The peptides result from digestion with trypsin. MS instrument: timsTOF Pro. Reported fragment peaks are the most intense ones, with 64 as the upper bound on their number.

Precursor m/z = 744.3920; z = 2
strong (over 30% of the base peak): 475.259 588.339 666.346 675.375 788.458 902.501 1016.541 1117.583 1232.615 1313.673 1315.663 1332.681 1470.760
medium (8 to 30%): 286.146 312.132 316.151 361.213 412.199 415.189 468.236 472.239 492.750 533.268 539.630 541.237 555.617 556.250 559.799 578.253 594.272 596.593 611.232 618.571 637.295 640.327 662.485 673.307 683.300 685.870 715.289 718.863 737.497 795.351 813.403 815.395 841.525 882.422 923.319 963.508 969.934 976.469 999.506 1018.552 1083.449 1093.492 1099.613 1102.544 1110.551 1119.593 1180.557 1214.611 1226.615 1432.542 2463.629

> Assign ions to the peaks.
361.213: y(3)+
475.259: y(4)+
588.339: y(5)+
675.375: y(6)+
788.458: y(7)+
902.501: y(8)+
1016.541: y(9)+
1117.583: y(10)+
1232.615: y(11)+
666.346: y(12)++
472.239: b(5)+
813.403: b(8)+
1226.615: b(12)+
1313.673: b(13)+
999.506: y(9)-NH3+
1214.611: y(11)-H2O+
683.300: b(7)-NH3+
882.422: b(9)-H2O+
316.151: internal VDT

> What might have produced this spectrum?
{"GVVDTNNLSLNVSR": "99%"}